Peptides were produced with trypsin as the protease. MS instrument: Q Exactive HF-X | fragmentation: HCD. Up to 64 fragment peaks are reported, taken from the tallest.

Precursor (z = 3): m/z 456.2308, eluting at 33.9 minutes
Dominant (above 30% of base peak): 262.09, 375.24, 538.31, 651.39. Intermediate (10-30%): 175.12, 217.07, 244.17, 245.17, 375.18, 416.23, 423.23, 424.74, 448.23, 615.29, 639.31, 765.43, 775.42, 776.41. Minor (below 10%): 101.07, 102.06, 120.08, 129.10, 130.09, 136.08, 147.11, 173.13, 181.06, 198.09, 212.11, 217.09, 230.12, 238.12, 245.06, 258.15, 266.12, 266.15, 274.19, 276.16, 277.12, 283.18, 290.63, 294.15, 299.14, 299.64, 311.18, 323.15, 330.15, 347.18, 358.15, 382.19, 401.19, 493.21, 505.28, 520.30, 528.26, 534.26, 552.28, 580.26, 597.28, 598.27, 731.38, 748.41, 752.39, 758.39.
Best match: QRNESLSEFEK
ID confidence: 99%
Share of listed intensity explained: 23%
Backbone bonds with an ion: 7 of 10
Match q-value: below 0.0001
Source protein: GatB/YqeY domain-containing protein (C122C_0576, A0A9Q3SWI0)
Position in protein: 59-69
Protein's organism: Leuconostoc gasicomitatum
Measured neutral mass: 1365.671 Da
Order not shown by the fragments: Q1-E4
Ion assignments: 147.11 y1, 276.16 y2, 423.23 y3, 552.28 y4, 639.31 y5, 752.39 y6, 528.26 b4, 615.29 b5, 129.10 y1-18, 130.09 y1-17, 258.15 y2-18, 534.26 y4-18, 382.19 b3-17, 597.28 b5-18, 598.27 b5-17, 299.14 b5-18(2+), 299.64 b5-17(2+), 101.07 a1, 102.06 Imm-E, 120.08 Imm-F
Probable second peptide in the scan: M(ox)NIYTVR [z=2] - 175.12 y1, 262.09 b2, 274.19 y2, 375.18 b3, 375.24 y3, 538.31 y4, 651.39 y5, 765.43 y6